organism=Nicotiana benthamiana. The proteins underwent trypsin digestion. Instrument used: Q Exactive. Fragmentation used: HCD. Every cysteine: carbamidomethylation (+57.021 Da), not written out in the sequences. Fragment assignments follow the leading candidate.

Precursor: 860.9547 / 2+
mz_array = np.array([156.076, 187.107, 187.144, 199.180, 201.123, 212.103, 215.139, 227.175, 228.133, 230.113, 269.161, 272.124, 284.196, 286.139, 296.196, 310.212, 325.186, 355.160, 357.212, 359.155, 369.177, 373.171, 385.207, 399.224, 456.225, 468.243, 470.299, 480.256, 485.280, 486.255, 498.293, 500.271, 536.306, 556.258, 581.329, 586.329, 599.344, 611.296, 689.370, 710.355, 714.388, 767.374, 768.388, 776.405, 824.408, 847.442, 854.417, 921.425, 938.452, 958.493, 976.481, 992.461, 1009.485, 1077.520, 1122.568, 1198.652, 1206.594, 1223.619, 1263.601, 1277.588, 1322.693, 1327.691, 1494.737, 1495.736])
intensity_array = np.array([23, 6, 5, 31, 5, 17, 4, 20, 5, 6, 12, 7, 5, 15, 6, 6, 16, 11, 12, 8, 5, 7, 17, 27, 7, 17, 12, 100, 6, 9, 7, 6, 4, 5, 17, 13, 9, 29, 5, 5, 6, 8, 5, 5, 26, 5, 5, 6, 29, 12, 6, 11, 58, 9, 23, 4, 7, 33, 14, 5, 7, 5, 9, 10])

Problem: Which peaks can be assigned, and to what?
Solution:
480.256: y_4
1009.485: y_10
1223.619: y_12
199.180: a_2
611.296: y_5
938.452: y_9
399.224: b_4
824.408: y_8
1122.568: y_11
156.076: y_1
227.175: b_2
581.329: b_6-H2O
385.207: internal LGDV
212.103: internal PN
325.186: internal PNI
286.139: internal LGD
269.161: y_2
470.299: a_5
992.461: y_10-NH3
1495.736: y_15 isotope
599.344: b_6
1494.737: y_15
498.293: b_5
456.225: internal MPNI
1322.693: y_13
272.124: internal GDV
373.171: internal GDVT
1206.594: y_12-NH3
921.425: y_9-NH3
201.123: internal VT
284.196: b_3
187.144: internal TI-CO
228.133: internal NI
215.139: internal TI

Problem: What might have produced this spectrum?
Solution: LLGDVTIANGGVMPNIH (prob. 0.99)

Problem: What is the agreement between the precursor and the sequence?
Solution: The m/z should be 860.9562 in theory, so the error is -1.7 ppm.

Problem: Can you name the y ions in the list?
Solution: y1, y2, y4, y5, y8, y9, y10, y11, y12, y13 and y15.

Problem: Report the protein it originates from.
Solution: Histone H2A (LOC104249036, A0A1U7YHX2, Nicotiana sylvestris), residues 98 to 114 (shared; other genes: 2).